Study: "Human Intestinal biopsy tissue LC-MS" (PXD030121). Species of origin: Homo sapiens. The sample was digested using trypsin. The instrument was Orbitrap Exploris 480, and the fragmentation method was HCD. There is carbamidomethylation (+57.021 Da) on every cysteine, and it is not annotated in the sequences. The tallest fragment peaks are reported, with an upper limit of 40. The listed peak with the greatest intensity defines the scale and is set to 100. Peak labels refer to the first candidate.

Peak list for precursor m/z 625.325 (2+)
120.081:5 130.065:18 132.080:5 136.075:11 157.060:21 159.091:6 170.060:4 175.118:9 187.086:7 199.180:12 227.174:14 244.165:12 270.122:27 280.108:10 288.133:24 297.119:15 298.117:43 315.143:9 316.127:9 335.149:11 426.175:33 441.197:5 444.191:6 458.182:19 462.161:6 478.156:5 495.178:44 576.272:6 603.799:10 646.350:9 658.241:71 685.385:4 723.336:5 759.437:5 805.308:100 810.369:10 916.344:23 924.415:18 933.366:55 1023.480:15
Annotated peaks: {"175.118": "y1", "576.272": "y5", "723.336": "y6", "810.369": "y7", "924.415": "y8", "1023.480": "y9", "227.174": "b2", "199.180": "a2", "120.081": "imm(F)"}
What it could be:
  LLVNSFADNTR (90%)
Bonds covered: 6 of 10 | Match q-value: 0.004 | Protein match: ADP-ribosyl cyclase/cyclic ADP-ribose hydrolase 2 (BST1, Q10588) | Protein's organism: Homo sapiens | Precursor neutral mass: 1248.635 Da | Order not fixed by the main ion series: A7-T10